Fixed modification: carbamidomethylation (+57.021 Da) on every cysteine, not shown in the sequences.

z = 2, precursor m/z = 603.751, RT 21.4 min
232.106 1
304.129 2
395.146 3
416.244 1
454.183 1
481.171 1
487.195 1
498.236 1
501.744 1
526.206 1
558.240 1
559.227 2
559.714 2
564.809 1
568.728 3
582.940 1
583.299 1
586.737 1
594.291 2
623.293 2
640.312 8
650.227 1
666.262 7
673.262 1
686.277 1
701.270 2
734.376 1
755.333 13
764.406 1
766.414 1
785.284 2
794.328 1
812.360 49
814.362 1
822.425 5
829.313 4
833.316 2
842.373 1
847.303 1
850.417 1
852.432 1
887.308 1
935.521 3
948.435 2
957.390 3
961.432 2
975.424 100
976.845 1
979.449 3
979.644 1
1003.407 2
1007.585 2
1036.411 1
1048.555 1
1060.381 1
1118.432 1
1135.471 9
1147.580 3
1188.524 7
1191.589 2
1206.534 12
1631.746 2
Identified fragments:
y4: 640.312
y5: 755.333
y6: 812.360
y7: 975.424
y8: 1135.471
b3: 395.146
b8: 1060.381
y4-NH3: 623.293
y8-NH3: 1118.432
y8-H2O++: 559.227
y8-NH3++: 559.714
internal DW[+31.9898]F: 481.171
Top candidate: ACYGDW[+31.9898]FQK, strong
Modified residues: dioxidation on W6
Chemical formula: C54H71N13O17S
Monoisotopic mass: 1205.4812 Da
Bond coverage: 6 of 8
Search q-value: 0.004
From protein: Elicitin protein SOL2C-D-E (AM587_10014424, W2GDH4)
Protein's organism: Phytophthora nicotianae
Observed mass: 1205.487 Da

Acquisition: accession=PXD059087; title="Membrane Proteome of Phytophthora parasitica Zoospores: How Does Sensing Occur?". Organism: Phytophthora nicotianae. Recorded for this sample: material: zoospore flagella membrane fraction; time: zoospore stage; medium: V8 liquid medium, then 2% water agar for 7 days, zoospores released in water; extract: membrane-enriched (Mem-PER), SDS-PAGE gel band in-gel tryptic digest. Proteins were digested with trypsin. The mass spectrometer was timsTOF Pro.